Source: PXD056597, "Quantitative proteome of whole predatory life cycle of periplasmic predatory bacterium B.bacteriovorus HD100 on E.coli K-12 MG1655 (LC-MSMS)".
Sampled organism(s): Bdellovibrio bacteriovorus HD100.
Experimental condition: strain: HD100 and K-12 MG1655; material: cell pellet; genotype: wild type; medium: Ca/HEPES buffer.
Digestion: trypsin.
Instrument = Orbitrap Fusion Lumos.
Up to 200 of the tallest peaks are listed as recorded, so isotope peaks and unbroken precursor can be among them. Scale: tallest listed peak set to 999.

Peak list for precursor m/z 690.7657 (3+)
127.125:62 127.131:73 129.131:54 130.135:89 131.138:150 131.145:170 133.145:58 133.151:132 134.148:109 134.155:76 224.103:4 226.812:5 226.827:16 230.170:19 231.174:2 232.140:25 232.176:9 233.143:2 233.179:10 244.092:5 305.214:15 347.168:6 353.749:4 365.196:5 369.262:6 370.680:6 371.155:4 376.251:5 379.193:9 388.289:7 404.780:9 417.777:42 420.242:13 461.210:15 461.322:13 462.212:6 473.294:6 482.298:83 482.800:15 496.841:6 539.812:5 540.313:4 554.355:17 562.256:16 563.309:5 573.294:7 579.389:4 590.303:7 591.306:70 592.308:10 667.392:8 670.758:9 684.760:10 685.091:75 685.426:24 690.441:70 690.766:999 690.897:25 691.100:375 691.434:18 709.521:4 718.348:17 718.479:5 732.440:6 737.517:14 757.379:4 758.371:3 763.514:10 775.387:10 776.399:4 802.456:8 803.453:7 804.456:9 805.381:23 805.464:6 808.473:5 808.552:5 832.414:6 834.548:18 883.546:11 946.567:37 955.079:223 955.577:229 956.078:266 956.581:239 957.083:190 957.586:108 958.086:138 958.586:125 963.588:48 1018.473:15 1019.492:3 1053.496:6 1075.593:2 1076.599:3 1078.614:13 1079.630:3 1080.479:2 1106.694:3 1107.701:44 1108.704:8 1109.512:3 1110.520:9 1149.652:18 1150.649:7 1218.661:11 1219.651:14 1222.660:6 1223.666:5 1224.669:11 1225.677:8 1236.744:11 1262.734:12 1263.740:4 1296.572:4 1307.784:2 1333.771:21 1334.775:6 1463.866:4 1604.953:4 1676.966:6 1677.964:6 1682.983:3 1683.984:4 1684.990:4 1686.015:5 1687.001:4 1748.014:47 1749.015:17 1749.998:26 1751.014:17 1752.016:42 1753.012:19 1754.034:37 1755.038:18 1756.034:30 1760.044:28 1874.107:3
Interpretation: [TMTpro]-K[TMTpro]ALADEAGVK[TMTpro]R, 99%
Modified residues: a TMTpro tag on the N-terminus, a TMTpro tag on K1 and a TMTpro tag on K10 | Molecular formula: C73[13C]21H163N19[15N]6O25 | Monoisotopic mass: 2069.2779 Da | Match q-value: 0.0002 | From protein: Putative methyl accepting chemotaxis protein (Bd1340, Q6MNB9) | Residues: 102-112 | Observed mass: 2069.275 Da | Residues the ladder does not order: K10-R11
Assigned peaks:
127.125,reporter
127.131,reporter
129.131,reporter
130.135,reporter
131.138,reporter
131.145,reporter
133.145,reporter
133.151,reporter
134.148,reporter
134.155,reporter
305.214,whole tag
353.749,y3++
369.262,b1++
404.780,b2++
417.777,y5++
461.322,b3++
473.294,y6-H2O++
482.298,y6++
482.800,y6++ isotope
496.841,b4++
539.812,y7++
540.313,y7++ isotope
554.355,b5++
667.392,y10++
684.760,precursor-H2O+++
685.091,precursor-NH3+++
685.426,precursor-NH3+++ isotope
690.766,precursor+++
691.100,precursor+++ isotope
691.434,precursor+++ 2nd isotope
709.521,a1
732.440,b9++
737.517,b1
763.514,y4
808.552,b2
834.548,y5
946.567,y6-NH3
963.588,y6
1078.614,y7
1107.701,b5
1108.704,b5 isotope
1149.652,y8
1150.649,y8 isotope
1236.744,b6
1262.734,y9
1263.740,y9 isotope
1307.784,b7
1333.771,y10
1334.775,y10 isotope
1463.866,b9